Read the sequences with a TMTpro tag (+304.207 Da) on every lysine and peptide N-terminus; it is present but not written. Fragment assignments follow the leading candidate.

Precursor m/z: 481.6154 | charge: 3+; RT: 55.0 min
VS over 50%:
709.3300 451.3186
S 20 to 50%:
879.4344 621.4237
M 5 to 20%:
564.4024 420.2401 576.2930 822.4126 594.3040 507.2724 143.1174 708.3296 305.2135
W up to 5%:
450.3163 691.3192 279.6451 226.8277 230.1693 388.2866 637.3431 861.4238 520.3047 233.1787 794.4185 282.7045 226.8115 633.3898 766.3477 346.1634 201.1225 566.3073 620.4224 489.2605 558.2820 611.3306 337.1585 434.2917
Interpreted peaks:
  451.32 y(1)
  564.40 y(2)
  282.70 y(2)++
  621.42 y(3)
  420.24 b(1)
  507.27 b(2)
  594.30 b(3)
  709.33 b(4)
  822.41 b(5)
  879.43 b(6)
  434.29 y(1)-NH3
  489.26 b(2)-H2O
  576.29 b(3)-H2O
  691.32 b(4)-H2O
  861.42 b(6)-H2O
  566.31 a(3)
  794.42 a(5)
  305.21 cleaved tag
Proposed peptide: DSSDLGLK
Confidence: near certain, 99%
Other contenders: none close
Modifications: only the fixed ones
Chemical formula: C50[13C]14H109N11[15N]4O21
Theoretical neutral mass: 1441.8274 Da
Precursor error: -2.1 ppm
Intensity explained: 87%
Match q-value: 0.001
Protein: YdiY protein (ydiY, Q6MRC5)
Position in protein: 115-122
Taxon: Bdellovibrio bacteriovorus
Neutral mass: 1441.824 Da
Order not shown by the fragments: none

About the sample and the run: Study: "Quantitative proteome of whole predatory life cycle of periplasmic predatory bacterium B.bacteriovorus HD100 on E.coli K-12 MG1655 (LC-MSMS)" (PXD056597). Organism: Bdellovibrio bacteriovorus HD100. The sample: strain: HD100 and K-12 MG1655; material: cell pellet; genotype: wild type; medium: Ca/HEPES buffer. Cleavage enzyme: trypsin. These spectra were measured on Orbitrap Fusion Lumos.